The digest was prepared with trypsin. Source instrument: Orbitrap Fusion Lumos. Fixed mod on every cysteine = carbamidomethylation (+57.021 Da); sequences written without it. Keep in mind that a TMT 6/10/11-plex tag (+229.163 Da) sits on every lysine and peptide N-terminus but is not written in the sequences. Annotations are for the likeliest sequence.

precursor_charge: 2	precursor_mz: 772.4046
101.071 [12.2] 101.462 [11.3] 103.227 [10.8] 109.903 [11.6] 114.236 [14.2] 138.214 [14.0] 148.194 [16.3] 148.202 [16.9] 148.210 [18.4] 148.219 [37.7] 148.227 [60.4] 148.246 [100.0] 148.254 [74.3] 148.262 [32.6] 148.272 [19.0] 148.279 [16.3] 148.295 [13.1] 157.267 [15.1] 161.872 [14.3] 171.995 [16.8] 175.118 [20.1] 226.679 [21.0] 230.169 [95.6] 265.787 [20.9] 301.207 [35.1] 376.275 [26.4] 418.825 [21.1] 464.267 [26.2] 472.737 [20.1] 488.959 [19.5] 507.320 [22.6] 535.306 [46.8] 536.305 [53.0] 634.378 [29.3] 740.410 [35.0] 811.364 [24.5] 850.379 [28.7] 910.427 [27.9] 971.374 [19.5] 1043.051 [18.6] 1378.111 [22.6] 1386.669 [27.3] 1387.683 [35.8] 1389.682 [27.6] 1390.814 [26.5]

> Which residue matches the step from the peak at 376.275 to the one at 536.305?
Here the gap is 160.030, a match for cysteine (C) with carbamidomethylation with its residue mass of 160.031.

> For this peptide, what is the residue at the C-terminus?
Residue: lysine (K).

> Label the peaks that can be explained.
whole tag 230.17
b1 301.21
y1 376.28
b2 464.27
a3 507.32
b3 535.31
y2 536.31
b4 634.38
y4 811.36
y5 910.43

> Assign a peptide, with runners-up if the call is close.
AYAVVCDCK - 99%

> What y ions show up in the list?
y1, y2, y4 and y5.

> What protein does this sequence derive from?
non-specific serine/threonine protein kinase (CDC42BPB, A0ABI7X6C2), residues 1118 to 1126.